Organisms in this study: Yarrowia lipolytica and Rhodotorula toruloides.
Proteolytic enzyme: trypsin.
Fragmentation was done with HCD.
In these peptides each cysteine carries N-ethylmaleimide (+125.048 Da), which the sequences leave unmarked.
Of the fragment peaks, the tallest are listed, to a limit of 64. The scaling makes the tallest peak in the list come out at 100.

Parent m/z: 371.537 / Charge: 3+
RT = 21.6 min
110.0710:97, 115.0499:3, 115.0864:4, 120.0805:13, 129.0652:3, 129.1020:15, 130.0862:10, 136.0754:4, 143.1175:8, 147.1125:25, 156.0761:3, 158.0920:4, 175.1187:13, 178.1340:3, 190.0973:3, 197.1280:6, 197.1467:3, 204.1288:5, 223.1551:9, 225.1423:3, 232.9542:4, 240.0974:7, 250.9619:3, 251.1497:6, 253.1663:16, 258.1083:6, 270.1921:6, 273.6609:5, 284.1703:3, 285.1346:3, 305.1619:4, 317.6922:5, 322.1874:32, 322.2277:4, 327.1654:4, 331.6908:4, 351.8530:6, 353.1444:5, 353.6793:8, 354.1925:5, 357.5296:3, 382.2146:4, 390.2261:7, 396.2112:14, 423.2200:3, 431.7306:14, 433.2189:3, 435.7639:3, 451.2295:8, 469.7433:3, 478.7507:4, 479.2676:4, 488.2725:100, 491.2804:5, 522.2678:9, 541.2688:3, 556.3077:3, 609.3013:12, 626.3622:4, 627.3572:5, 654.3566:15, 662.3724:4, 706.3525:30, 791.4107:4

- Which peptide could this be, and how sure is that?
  {"HLRPSAEFR": "almost certain"}

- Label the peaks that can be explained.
  175.1187 → y1
322.1874 → y2
451.2295 → y3
522.2678 → y4
609.3013 → y5
706.3525 → y6
353.6793 → y6²⁺
431.7306 → y7²⁺
488.2725 → y8²⁺
251.1497 → b2
204.1288 → b3²⁺
662.3724 → b6
331.6908 → b6²⁺
791.4107 → b7
396.2112 → b7²⁺
469.7433 → b8²⁺
158.0920 → y1-NH3
305.1619 → y2-NH3
433.2189 → y3-H2O
423.2200 → y7-NH3²⁺
479.2676 → y8-H2O²⁺
390.2261 → b3-NH3
223.1551 → a2
270.1921 → internal LR
110.0710 → H immonium
120.0805 → F immonium

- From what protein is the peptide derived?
  Beta-lactamase/transpeptidase-like protein (AAT19DRAFT_13295, A0A2T0AE53, Rhodotorula toruloides), residues 169 to 177; number of other genes with the same peptide: 2.

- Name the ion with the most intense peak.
  The peak at m/z 488.2725 is assigned to y8²⁺, which represents the last 8 residues (LRPSAEFR), charge 2+.